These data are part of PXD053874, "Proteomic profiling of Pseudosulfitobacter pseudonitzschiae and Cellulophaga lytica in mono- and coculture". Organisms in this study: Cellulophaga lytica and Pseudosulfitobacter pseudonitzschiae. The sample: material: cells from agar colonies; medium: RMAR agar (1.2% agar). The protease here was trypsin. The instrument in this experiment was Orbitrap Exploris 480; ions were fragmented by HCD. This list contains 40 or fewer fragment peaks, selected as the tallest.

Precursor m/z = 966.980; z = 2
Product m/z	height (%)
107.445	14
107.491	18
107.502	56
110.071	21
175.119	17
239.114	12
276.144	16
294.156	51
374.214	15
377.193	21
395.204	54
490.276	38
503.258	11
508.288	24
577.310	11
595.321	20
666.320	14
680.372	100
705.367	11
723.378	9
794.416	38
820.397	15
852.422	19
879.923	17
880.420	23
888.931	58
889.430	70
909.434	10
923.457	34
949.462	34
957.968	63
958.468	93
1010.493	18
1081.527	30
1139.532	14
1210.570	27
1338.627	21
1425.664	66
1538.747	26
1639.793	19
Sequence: GVHTLSQEATDKYEQAR - firm
Modifications: none
Elemental formula: C81H129N25O30
Calculated monoisotopic mass: 1931.9337 Da
Share of listed intensity explained: 81%
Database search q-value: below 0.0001
Precursor neutral mass: 1931.945 Da
Order not fixed by the main ion series: G1-V2, T10-D11, Q15-A16
Assignments: 110.07 imm(H); 175.12 y1; 239.11 HT internal; 276.14 b3-H2O; 294.16 b3; 374.21 y3; 377.19 b4-H2O; 395.20 b4; 490.28 b5-H2O; 503.26 y4; 508.29 b5; 577.31 b6-H2O; 595.32 b6; 666.32 y5; 705.37 b7-H2O; 723.38 b7; 794.42 y6; 820.40 y14++; 852.42 b8; 879.92 b16++; 880.42 y15-NH3++; 888.93 y15++; 889.43 y15++ 13C; 923.46 b9; 957.97 parent-H2O++; 958.47 parent-NH3++; 1010.49 y8; 1081.53 y9; 1139.53 b11; 1210.57 y10; 1338.63 y11; 1425.66 y12; 1538.75 y13; 1639.79 y14